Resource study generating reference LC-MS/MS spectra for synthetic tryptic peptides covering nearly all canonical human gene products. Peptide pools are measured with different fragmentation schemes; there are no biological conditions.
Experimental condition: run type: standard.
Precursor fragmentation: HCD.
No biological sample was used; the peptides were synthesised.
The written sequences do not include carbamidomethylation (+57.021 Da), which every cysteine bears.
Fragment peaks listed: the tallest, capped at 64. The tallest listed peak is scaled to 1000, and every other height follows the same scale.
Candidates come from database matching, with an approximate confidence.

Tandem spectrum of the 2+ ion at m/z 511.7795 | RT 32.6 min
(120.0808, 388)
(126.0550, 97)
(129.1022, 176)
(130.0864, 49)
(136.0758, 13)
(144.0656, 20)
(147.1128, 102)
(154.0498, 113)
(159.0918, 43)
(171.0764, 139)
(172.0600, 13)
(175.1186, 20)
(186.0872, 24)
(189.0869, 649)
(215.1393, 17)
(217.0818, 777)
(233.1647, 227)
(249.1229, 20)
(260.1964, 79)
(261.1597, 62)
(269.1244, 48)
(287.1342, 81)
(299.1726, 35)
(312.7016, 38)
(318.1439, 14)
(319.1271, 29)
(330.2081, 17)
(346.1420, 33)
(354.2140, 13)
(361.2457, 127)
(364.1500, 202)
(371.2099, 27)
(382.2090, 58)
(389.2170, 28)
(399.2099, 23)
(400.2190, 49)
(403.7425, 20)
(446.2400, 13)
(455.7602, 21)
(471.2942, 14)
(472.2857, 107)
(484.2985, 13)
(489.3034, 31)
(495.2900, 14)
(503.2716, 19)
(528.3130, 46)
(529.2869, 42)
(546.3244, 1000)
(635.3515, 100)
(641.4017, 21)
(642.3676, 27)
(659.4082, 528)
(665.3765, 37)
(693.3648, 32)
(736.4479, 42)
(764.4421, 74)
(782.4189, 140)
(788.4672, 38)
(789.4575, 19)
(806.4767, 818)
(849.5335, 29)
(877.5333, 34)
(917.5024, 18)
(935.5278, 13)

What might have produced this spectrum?
#1 SEFIGQTLK - 0.99

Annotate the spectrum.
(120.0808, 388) imm(F)
(126.0550, 97) ?
(129.1022, 176) y1-H2O
(130.0864, 49) y1-NH3
(136.0758, 13) ?
(144.0656, 20) ?
(147.1128, 102) y1
(154.0498, 113) ?
(159.0918, 43) ?
(171.0764, 139) ?
(172.0600, 13) ?
(175.1186, 20) ?
(186.0872, 24) int. GQ
(189.0869, 649) a2
(215.1393, 17) int. TL
(217.0818, 777) b2
(233.1647, 227) int. FI-CO
(249.1229, 20) ?
(260.1964, 79) y2
(261.1597, 62) int. FI
(269.1244, 48) int. GQT-H2O
(287.1342, 81) int. GQT
(299.1726, 35) int. IGQ
(312.7016, 38) ?
(318.1439, 14) ?
(319.1271, 29) ?
(330.2081, 17) y6(2+)
(346.1420, 33) b3-H2O
(354.2140, 13) ?
(361.2457, 127) y3
(364.1500, 202) b3
(371.2099, 27) ?
(382.2090, 58) ?
(389.2170, 28) ?
(399.2099, 23) ?
(400.2190, 49) int. IGQT
(403.7425, 20) y7(2+)
(446.2400, 13) int. FIGQ
(455.7602, 21) ?
(471.2942, 14) y4-H2O
(472.2857, 107) ?
(484.2985, 13) ?
(489.3034, 31) y4
(495.2900, 14) ?
(503.2716, 19) ?
(528.3130, 46) y5-H2O
(529.2869, 42) ?
(546.3244, 1000) y5
(635.3515, 100) ?
(641.4017, 21) y6-H2O
(642.3676, 27) ?
(659.4082, 528) y6
(665.3765, 37) ?
(693.3648, 32) ?
(736.4479, 42) ?
(764.4421, 74) ?
(782.4189, 140) ?
(788.4672, 38) y7-H2O
(789.4575, 19) y7-NH3
(806.4767, 818) y7
(849.5335, 29) ?
(877.5333, 34) ?
(917.5024, 18) y8-H2O
(935.5278, 13) y8

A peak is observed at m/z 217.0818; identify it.
The peak at m/z 217.0818 belongs to b2, i.e. the first 2 residues (SE), charge 1+.

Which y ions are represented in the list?
y1, y2, y3, y4, y5, y6, y7 and y8.

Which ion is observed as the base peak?
m/z 546.3244: y5, the last 5 residues (GQTLK), charge 1+.

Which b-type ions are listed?
b2 and b3.